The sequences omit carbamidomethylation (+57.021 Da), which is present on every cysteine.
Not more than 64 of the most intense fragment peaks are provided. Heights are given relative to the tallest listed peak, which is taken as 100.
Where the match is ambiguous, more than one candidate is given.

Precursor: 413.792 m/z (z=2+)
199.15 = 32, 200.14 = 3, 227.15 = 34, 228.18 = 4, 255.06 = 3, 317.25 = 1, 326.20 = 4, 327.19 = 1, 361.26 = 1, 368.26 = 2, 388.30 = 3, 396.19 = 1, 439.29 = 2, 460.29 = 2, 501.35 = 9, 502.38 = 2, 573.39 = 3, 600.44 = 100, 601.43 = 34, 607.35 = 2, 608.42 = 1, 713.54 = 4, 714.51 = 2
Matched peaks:
- a2+, 199.15
- b2+, 227.15
- y3+, 317.25
- b3+, 326.20
- y4+, 388.30
- y5+, 501.35
- y5+ isotope, 502.38
- y6+, 600.44
- y6+ isotope, 601.43
- y7+, 713.54
- y7+ isotope, 714.51
Candidate peptides:
- IIVLAGLK (99%)
Modifications: none | Chemical formula: C40H75N9O9 | Calculated mass: 825.5688 Da | Cleavages seen: 5 of 7 | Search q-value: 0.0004 | Source protein: Eukaryotic translation initiation factor 3 subunit B (CHLRE_03g190100v5, A8IRV6) | Protein positions: 532-539 | Species: Chlamydomonas reinhardtii | Precursor neutral mass: 825.569 Da | Order not shown by the fragments: G6-K8

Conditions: The material is from Chlamydomonas reinhardtii. The sample: run type: fraction series; strain: UTEX 2337 (cell wall-less); material: whole cells; extract: nuclear extract (CelLytic PN kit); method: size exclusion fractionation (BioSep-SEC-s4000), Orbitrap Fusion; fraction: 27. The enzyme used for digestion was trypsin. Fragment tolerance: 0.5 m/z.